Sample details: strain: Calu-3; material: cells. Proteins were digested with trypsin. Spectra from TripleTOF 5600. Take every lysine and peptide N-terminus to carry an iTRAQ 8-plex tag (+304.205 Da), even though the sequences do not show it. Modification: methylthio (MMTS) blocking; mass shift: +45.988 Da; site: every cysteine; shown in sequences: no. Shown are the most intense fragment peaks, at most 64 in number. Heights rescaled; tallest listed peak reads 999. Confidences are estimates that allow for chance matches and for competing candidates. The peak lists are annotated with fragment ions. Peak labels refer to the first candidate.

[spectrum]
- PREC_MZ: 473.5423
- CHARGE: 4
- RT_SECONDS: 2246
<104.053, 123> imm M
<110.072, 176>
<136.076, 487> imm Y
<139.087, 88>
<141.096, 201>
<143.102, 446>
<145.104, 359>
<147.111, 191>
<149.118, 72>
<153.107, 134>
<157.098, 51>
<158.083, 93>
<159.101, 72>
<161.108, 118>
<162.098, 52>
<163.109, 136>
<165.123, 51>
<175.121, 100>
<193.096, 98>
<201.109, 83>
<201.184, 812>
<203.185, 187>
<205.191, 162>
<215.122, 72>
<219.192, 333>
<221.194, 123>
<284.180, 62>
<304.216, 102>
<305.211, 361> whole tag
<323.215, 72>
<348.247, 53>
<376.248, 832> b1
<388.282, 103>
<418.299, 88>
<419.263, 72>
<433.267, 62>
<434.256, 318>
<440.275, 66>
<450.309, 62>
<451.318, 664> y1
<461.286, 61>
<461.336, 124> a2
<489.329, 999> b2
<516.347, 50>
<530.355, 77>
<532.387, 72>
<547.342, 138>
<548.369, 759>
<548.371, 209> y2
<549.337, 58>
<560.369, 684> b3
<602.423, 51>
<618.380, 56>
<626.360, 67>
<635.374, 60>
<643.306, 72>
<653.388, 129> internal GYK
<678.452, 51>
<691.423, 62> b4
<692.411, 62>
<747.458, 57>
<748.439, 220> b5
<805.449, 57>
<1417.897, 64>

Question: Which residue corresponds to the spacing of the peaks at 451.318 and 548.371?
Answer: A difference of 97.053 is observed; it matches proline (P), residue mass 97.053.

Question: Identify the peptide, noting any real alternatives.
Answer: ALAMGYKPK - 90%

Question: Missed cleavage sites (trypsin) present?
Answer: It has none.

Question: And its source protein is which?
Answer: Trifunctional enzyme subunit beta, mitochondrial (HADHB, P55084), residues 326 to 334.

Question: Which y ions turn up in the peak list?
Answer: y1 and y2.

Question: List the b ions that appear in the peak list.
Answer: b1, b2, b3, b4 and b5.